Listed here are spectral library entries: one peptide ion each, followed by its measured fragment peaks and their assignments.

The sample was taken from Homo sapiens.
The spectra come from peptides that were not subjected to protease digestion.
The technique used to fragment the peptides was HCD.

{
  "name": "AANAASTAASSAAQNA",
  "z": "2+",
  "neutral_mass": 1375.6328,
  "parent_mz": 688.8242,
  "ms2": [[115.087,192,"a2"],[143.081,318,"b2"],[146.554,327],[170.044,354],[178.252,725],[178.272,884],[183.166,179],[186.088,302,"y2-H2O"],[187.071,500,"y2-NH3"],[200.103,390],[204.099,959,"y2"],[226.082,323],[243.110,256],[257.125,1000,"b3"],[283.141,337],[285.120,189],[290.161,178],[295.140,179],[297.121,185],[298.105,242],[299.136,290],[300.166,351,"a4"],[311.135,429,"b4-NH3"],[314.146,526,"y3-H2O"],[315.132,608,"y3-NH3"],[317.145,287,"internal-AASS"],[328.162,822,"b4"],[331.164,197,"internal-AAST"],[332.157,306,"y3"],[354.177,332],[382.172,443,"b5-NH3"],[399.201,530,"b5"],[403.199,192,"y4"],[434.199,320],[478.730,244],[525.236,194],[540.237,213],[552.247,217],[569.266,299,"b7-H2O"],[572.305,215],[577.792,261],[581.315,201],[586.296,274],[611.270,310],[614.401,214],[622.299,239],[623.286,449],[635.331,199],[640.311,192,"b8-H2O"],[641.301,212,"b8-NH3"],[648.301,237,"y7"],[671.331,246],[671.457,805],[680.350,245],[685.277,186],[694.343,231],[712.338,186,"b9-NH3"],[729.356,279,"b9"],[805.419,699],[806.408,300],[816.396,208,"b10"],[957.446,289,"b12-NH3"],[1014.454,221],[1080.453,187]]
}
Conf.: almost certain, 99%